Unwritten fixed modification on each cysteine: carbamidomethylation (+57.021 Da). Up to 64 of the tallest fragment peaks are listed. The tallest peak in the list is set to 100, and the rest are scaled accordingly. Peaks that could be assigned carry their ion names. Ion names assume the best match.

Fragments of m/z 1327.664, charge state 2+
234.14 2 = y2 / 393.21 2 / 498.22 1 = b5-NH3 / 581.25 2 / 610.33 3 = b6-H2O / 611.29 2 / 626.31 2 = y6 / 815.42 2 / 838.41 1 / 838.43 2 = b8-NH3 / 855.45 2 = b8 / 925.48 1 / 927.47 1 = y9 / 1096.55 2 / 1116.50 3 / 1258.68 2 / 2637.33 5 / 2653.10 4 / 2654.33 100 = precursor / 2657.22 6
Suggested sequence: QTGDIINISSTAGLNGNALTSAYSASK
Confidence in the match: 60%
Other contenders: something else (confidence 40%)

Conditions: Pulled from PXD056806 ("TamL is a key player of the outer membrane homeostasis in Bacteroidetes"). The specimen is from Flavobacterium johnsoniae. The sample: medium: CYE medium. enzyme=trypsin. Recorded on timsTOF Pro.